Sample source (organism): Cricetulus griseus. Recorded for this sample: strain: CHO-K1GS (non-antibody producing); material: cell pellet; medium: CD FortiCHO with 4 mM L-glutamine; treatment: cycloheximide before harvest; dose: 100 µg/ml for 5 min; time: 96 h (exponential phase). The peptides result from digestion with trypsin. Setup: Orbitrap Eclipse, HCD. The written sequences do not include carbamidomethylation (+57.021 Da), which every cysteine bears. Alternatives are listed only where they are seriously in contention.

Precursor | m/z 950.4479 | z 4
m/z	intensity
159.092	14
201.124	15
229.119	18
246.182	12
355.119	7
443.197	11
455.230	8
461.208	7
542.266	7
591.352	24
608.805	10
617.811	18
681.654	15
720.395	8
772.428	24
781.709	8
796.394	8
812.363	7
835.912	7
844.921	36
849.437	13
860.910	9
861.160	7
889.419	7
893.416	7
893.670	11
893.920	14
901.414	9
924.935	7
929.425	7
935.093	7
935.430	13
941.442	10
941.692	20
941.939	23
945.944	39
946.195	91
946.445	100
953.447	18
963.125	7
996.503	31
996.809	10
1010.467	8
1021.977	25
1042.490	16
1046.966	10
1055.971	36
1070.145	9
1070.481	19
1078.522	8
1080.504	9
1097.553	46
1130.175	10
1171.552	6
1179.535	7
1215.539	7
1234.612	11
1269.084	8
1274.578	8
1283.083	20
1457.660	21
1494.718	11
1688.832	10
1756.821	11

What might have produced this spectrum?
- EVMTVDHTSTNLEWLHGCPPPYHTFEEPTFVK: secure, 99%

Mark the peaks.
  946.445 precursor-17^4 isotope
  946.195 precursor-17^4
  1097.553 y9
  945.944 precursor-18^4
  844.921 y14^2
  1055.971 b18^2
  996.503 y8
  1021.977 y17^2
  591.352 y5
  1457.660 b13
  1283.083 b22^2
  1070.481 b27^3 isotope
  617.811 y10^2
  953.447 y16^2
  229.119 b2
  201.124 a2
  681.654 y17^3
  159.092 immonium W
  893.920 y30^4 2nd isotope
  935.430 b24^3 isotope
  849.437 y7
  246.182 y2
  1756.821 b15
  1494.718 y12
  1234.612 y10
  443.197 b4-18
  893.670 y30^4 isotope
  1046.966 b18-18^2
  1688.832 y14
  608.805 y10-18^2
  901.414 b23^3
  1080.504 y27^3
  1070.145 b27^3
  796.394 y13^2
  1078.522 y18^2
  455.230 internal PPPY
  1274.578 b22-17^2
  720.395 y6
  355.119 internal HGC
  812.363 b7
  835.912 y14-18^2
  924.935 y15^2
  542.266 b5-18
  1215.539 b11
  935.093 b24^3
  893.416 y30^4
  461.208 b4
  1171.552 y19^2